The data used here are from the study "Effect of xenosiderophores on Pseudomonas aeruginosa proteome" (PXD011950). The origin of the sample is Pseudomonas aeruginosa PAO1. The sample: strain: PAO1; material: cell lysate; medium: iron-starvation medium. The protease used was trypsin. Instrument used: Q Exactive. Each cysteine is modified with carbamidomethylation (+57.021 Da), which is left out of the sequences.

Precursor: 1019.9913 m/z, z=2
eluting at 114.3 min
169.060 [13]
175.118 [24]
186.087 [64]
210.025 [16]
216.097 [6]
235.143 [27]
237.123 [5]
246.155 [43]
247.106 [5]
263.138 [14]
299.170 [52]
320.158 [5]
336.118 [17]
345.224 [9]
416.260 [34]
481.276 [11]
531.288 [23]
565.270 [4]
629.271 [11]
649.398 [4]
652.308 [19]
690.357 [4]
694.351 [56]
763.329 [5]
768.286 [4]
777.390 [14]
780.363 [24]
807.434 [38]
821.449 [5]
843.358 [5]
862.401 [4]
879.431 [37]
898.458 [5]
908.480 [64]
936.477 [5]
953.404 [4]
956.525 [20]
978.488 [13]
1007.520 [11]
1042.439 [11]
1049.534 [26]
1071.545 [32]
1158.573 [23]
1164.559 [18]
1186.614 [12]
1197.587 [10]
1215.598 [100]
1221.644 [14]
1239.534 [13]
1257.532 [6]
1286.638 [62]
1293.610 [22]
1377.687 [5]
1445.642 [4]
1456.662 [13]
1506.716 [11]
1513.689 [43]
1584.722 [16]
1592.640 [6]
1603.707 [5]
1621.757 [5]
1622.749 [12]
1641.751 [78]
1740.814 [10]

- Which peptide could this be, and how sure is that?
  GQLVGAGYEDAVVQSFGDAR
ID confidence: 0.99
Alternatives: n/a

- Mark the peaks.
  175.12 → y1
246.16 → y2
565.27 → y5
652.31 → y6
780.36 → y7
879.43 → y8
978.49 → y9
1049.53 → y10
1164.56 → y11
1293.61 → y12
1456.66 → y13
1513.69 → y14
1584.72 → y15
1641.75 → y16
1740.81 → y17
186.09 → b2
299.17 → b3
763.33 → y7-NH3
862.40 → y8-NH3
169.06 → b2-NH3
216.10 → internal QS

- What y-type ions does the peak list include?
  y1, y2, y5, y6, y7, y8, y9, y10, y11, y12, y13, y14, y15, y16 and y17.

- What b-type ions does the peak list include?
  b2 and b3.

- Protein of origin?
  Protein translocase subunit SecF (secF, Q9HXI2), residues 64 to 83.

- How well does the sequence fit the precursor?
  The error is -3.7 ppm, given a calculated m/z of 1019.9951.